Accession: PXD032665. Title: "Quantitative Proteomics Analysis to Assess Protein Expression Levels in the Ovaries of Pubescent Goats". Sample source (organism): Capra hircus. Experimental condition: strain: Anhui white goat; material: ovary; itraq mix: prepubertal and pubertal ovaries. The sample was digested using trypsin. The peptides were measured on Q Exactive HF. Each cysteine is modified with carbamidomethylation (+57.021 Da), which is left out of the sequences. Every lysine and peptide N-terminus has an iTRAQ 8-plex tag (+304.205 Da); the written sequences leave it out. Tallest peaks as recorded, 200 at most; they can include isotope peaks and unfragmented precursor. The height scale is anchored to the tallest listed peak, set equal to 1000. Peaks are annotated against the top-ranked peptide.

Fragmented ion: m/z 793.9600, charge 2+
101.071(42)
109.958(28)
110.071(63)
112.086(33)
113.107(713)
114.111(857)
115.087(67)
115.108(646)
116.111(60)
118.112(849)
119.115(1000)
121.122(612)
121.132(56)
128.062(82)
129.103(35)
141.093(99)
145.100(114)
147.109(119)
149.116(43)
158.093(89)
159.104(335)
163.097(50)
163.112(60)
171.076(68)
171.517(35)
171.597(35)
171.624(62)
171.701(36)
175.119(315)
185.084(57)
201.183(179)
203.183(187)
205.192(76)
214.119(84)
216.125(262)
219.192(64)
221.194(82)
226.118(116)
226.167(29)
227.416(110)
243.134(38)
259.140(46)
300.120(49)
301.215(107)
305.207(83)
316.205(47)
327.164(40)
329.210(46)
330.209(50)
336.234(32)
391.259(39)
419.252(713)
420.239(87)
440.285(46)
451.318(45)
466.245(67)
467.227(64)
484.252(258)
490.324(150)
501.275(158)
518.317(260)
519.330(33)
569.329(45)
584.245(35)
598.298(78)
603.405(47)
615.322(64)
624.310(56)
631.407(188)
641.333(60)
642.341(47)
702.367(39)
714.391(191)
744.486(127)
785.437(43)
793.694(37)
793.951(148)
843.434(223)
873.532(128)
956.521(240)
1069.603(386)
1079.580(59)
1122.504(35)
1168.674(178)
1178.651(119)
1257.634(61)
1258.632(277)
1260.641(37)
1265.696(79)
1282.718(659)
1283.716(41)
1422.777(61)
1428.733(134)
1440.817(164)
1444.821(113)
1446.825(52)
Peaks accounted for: imm. Q 101.071 | imm. R-NH3 112.086 | tag reporter 113.107 | tag reporter 114.111 | tag reporter 115.108 | tag reporter 116.111 | tag reporter 118.112 | tag reporter 119.115 | tag reporter 121.122 | y1-NH3 158.093 | y1 175.119 | VN internal 214.119 | PQ internal 226.118 | IE internal 243.134 | y2-NH3 259.140 | PQT internal 327.164 | a1 391.259 | b1 419.252 | y4-NH3 484.252 | a2 490.324 | y4 501.275 | b2 518.317 | y5-NH3 598.298 | a3 603.405 | y5 615.322 | b3 631.407 | y6 714.391 | b4 744.486 | prec-NH3^2+ 785.437 | y7 843.434 | b5 873.532 | y8 956.521 | y9 1069.603 | y10 1168.674
Putative peptide: NVLIEVNPQTR, 0.99
PTMs: only the fixed ones | Molecular formula: C62[13C]7H119N20[15N]O21 | Error: -2.5 ppm | Explained intensity: 62% | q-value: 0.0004 | Taxon: Capra hircus